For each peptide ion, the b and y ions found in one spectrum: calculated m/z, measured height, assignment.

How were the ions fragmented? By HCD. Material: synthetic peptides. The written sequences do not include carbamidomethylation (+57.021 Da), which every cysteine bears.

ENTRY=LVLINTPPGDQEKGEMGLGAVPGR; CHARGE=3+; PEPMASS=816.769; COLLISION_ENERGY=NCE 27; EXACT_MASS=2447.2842
m/z,Relative intensity,Ion
213.160,30.0,b_2
326.244,34.0,b_3
329.193,12.0,y_3
428.262,4.0,y_4
439.328,6.0,b_4
499.299,2.0,y_5
553.371,2.0,b_5
556.320,8.0,y_6
586.316,1.0,y_12++
654.419,5.0,b_6
669.404,2.0,y_7
714.867,1.0,y_14++
726.426,5.0,y_8
800.891,2.0,y_16++
849.417,10.0,y_17++
857.466,4.0,y_9
897.944,100.0,y_18++
948.468,19.0,y_19++
1005.489,35.0,y_20++
1043.530,3.0,y_11
1062.031,15.0,y_21++
1118.573,10.0,y_22++
1171.625,1.0,y_12
1428.726,2.0,y_14

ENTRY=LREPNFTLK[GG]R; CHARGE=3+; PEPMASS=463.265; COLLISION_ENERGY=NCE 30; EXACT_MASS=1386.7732
m/z,Relative intensity,Ion
175.119,21.0,y_1
248.648,3.0,b_4++
265.674,4.0,y_3++
270.192,6.0,b_2
305.669,12.0,b_5++
316.198,5.0,y_4++
379.203,6.0,b_6++
389.732,3.0,y_5++
399.235,26.0,b_3
417.257,43.0,y_2
429.727,4.0,b_7++
496.288,8.0,b_4
530.341,99.0,y_3
610.331,100.0,b_5
631.389,87.0,y_4
757.399,27.0,b_6
778.457,24.0,y_5
858.447,6.0,b_7
892.500,3.0,y_6

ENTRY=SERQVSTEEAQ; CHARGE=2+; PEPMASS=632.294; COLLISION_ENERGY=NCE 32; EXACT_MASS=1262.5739
m/z,Relative intensity,Ion
147.076,100.0,y_1
218.114,63.0,y_2
373.183,5.0,b_3
459.220,8.0,b_8++
501.242,10.0,b_4
523.741,7.0,b_9++
600.310,35.0,b_5
687.342,21.0,b_6
788.390,21.0,b_7
917.432,38.0,b_8
1046.475,83.0,b_9
1117.512,65.0,b_10

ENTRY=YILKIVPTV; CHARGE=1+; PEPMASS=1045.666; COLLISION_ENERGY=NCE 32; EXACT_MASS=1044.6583
m/z,Relative intensity,Ion
277.155,51.0,b_2
316.187,11.0,y_3
390.239,31.0,b_3
415.255,6.0,y_4
518.334,35.0,b_4
631.418,100.0,b_5
656.434,4.0,y_6
730.486,89.0,b_6
769.518,3.0,y_7
827.539,3.0,b_7
928.587,1.0,b_8

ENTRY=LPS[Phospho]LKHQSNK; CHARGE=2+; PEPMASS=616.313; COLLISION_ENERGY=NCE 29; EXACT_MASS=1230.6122
m/z,Relative intensity,Ion
147.113,42.0,y_1
211.144,17.0,b_2
261.156,24.0,y_2
348.188,31.0,y_3
378.142,14.0,b_3
427.746,23.0,y_7++
476.246,93.0,y_4
559.771,100.0,y_9++
613.305,70.0,y_5
619.321,16.0,b_5
741.400,29.0,y_6
854.484,44.0,y_7
884.439,13.0,b_7
1021.483,19.0,y_8

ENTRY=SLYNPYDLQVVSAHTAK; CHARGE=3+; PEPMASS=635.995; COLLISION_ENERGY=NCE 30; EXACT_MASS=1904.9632
m/z,Relative intensity,Ion
147.113,7.0,y_1
201.123,44.0,b_2
218.150,5.0,y_2
307.666,1.0,y_6++
319.198,8.0,y_3
357.201,3.0,y_7++
364.187,13.0,b_3
456.257,17.0,y_4
478.230,8.0,b_4
527.294,13.0,y_5
584.820,2.0,y_11++
614.326,48.0,y_6
666.351,10.0,y_12++
713.394,54.0,y_7
714.878,100.0,y_13++
771.899,20.0,y_14++
812.462,45.0,y_8
844.918,2.0,b_15++
853.373,8.0,b_7
940.521,26.0,y_9
1053.605,16.0,y_10
1094.515,2.0,b_9
1168.632,21.0,y_11
1331.695,7.0,y_12
1428.748,6.0,y_13